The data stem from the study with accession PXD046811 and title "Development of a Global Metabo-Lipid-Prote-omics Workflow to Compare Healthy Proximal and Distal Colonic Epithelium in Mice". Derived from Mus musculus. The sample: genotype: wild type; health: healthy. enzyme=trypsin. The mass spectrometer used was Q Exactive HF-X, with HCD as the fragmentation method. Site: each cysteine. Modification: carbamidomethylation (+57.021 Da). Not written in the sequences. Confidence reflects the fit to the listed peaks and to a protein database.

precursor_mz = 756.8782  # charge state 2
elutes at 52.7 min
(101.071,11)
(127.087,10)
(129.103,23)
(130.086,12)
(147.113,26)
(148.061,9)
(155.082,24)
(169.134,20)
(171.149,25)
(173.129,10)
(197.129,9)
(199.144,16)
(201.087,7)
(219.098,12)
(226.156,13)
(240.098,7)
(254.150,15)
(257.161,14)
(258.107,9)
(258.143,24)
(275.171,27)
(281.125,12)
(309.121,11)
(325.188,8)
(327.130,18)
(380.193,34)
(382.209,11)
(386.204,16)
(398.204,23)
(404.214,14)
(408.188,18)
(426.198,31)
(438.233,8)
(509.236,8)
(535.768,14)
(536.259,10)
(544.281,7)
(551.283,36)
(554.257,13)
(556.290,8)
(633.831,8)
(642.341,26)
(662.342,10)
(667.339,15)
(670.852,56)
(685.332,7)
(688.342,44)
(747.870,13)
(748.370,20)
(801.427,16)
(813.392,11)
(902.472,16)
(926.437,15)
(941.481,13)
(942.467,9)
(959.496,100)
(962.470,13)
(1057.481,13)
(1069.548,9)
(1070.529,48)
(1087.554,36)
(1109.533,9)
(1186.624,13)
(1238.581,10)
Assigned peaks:
147.113	y1 +K
275.171	y2 +Q
404.214	y3 +E
551.283	y4 +F
688.342	y5 +H
801.427	y6 +I
902.472	y7 +T
959.496	y8 +G
1087.554	y9 +Q
544.281	y9++
1186.624	y10 +V
642.341	y11++ +P
670.852	y12++ +G
327.130	b4
426.198	b5 +V
554.257	b6 +Q
962.470	b10
1109.533	b11 +F
1238.581	b12 +E
129.103	y1-H2O
130.086	y1-NH3
257.161	y2-H2O
258.143	y2-NH3
386.204	y3-H2O
941.481	y8-H2O
942.467	y8-NH3
1069.548	y9-H2O
1070.529	y9-NH3
535.768	y9-NH3++
633.831	y11-NH3++
662.342	y12-NH3++
309.121	b4-H2O
408.188	b5-H2O
398.204	a5
747.870	precursor-H2O++
748.370	precursor-NH3++
127.087	int(GP-CO)
155.082	int(GP)
169.134	int(PV-CO)
197.129	int(PV)
240.098	int(EQ-H2O)
254.150	int(GPV)
258.107	int(EQ)
325.188	int(PVQ)
382.209	int(GPVQ)
101.071	Imm-Q
Top hit: GDGPVQGTIHFEQK, probability 99%
Modifications: none; Theoretical neutral mass: 1511.7369 Da; Matched intensity: 80%; Cleavages seen: 12 of 13; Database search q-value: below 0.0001; From protein: Superoxide dismutase [Cu-Zn] (Sod1, P08228); Location: 11-24; Protein's organism: Mus musculus; Precursor neutral mass: 1511.742 Da